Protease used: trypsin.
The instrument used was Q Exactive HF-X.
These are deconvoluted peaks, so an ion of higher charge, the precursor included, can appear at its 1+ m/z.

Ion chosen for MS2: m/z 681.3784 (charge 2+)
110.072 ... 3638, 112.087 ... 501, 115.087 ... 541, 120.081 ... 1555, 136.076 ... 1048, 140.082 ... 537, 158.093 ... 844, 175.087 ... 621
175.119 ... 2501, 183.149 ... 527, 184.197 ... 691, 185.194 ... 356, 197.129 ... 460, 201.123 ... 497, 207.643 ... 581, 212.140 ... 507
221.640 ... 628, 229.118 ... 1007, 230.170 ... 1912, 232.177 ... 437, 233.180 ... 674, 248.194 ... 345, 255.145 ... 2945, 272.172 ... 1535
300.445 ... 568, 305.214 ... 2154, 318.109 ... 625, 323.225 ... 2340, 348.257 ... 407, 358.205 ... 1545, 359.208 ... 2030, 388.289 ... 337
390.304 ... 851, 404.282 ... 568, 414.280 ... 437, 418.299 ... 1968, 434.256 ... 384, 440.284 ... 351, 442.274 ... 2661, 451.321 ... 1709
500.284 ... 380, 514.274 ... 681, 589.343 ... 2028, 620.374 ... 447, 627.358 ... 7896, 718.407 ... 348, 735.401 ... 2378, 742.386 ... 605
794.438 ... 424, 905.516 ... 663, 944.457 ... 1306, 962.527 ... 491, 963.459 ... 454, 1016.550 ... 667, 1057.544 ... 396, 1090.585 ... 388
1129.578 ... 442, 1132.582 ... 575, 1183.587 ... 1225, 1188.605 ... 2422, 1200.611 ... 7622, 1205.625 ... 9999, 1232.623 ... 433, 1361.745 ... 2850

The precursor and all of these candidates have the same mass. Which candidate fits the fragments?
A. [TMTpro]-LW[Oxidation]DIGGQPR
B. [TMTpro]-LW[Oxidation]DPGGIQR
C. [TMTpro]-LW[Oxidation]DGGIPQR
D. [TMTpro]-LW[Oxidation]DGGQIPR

[TMTpro]-LW[Oxidation]DIGGQPR, candidate A.

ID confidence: fairly confident, 85%
Next best: [TMTpro]-IW[Oxidation]DIGGQPR, doubtful, 5%
Assignments, taking the likeliest candidate:
  112.087 immonium R-NH3
  158.093 y1-NH3
  175.119 y1
  255.145 y2-NH3
  272.172 y2
  305.214 whole tag
  390.304 a1
  418.299 b1
  514.274 y5
  620.374 b2
  627.358 y6
  735.401 b3
  742.386 y7
  944.457 y8
  962.527 b6
  1090.585 b7
  1361.745 precursor